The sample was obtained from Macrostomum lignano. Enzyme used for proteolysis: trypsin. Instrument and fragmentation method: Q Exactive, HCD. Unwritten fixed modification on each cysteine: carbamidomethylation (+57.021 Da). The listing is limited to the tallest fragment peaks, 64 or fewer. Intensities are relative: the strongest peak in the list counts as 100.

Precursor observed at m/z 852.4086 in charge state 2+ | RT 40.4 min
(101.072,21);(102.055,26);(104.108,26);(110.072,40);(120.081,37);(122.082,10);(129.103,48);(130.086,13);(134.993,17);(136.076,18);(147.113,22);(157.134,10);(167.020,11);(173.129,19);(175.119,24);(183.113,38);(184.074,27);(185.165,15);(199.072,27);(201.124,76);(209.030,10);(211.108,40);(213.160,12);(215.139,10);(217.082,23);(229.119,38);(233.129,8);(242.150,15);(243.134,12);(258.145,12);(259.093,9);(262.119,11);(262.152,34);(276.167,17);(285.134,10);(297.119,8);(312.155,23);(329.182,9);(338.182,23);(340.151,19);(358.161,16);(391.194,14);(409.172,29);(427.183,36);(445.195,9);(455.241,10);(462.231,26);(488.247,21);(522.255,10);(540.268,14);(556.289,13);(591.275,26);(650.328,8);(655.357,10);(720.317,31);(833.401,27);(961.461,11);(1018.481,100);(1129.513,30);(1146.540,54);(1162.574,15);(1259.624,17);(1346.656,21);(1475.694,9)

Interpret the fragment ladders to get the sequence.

Precursor neutral mass is 1702.803 Da (m/z 852.4086, charge state 2+).

With water plus a proton (19.018) as the starting point, the y ladder from the C-terminus reads:
y1 175.119: +156.101 = R
y2 262.152: +87.033 = S
y3 391.194: +129.042 = E
y4 462.231: +71.037 = A
y5 591.275: +129.044 = E
y6 720.317: +129.042 = E
y7 833.401: +113.084 = L/I
y8 961.461: +128.060 = Q
y9 1018.481: +57.020 = G
y10 1146.540: +128.059 = Q
y11 1259.624: +113.084 = L/I
y12 1346.656: +87.032 = S
y13 1475.694: +129.038 = E
From the last y ion to the whole peptide (MH+): 228.12 = possibly D + L/I, or E + V (order not shown)

b fragments, read from the N-terminus, starting with one proton (1.007):
b2 229.119: +228.112 = possibly D + L/I, or E + V, or M + P (order not shown)
b3 358.161: +129.042 = E
b4 445.195: +87.034 = S

These steps get as far as [228.112]ESLQGQLEEAESR, leaving the gaps open. Any L could be I.

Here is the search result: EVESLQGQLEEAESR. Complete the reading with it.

EV accounts for the 228.112 gap (calc. 228.111).
The whole peptide comes to 1702.801 Da, against 1702.803 measured.

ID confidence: 0.99
Peak labels:
ion	m/z
y9	1018.481
a2	201.124
y10	1146.540
b2-H2O	211.108
b2	229.119
b4-H2O	427.183
y2	262.152
y6	720.317
y10-NH3	1129.513
y7	833.401
int ES-H2O	199.072
y5	591.275
a1	102.055
y4	462.231
y1	175.119
int ES	217.082
y12	1346.656
immonium Q	101.072
b3-H2O	340.151
y11	1259.624
b3	358.161
int LQ	242.150
y3	391.194
b5-H2O	540.268
int LE	243.134
y8	961.461
int LE-CO	215.139
b4	445.195
y13	1475.694
int EE	259.093
int SLQ	329.182